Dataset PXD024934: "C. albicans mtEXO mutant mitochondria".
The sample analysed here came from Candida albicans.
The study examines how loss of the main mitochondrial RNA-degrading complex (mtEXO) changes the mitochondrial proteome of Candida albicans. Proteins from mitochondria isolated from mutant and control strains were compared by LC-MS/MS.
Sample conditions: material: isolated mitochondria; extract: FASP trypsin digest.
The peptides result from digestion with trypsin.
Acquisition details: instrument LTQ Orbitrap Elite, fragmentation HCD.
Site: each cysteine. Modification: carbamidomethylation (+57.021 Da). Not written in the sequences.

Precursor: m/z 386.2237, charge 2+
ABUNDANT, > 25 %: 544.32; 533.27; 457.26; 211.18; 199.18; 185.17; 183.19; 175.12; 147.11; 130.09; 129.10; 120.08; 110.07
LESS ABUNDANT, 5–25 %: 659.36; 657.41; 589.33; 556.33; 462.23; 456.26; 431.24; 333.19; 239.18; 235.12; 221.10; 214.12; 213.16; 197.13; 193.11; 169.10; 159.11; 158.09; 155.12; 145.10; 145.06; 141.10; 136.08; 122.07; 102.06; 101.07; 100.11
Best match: SGELPIR
Chance of being right: 75%
Runners-up: another sequence or form [25%]
Explained peaks:
immonium E 102.06
b2 145.06
y1-NH3 158.09
y1 175.12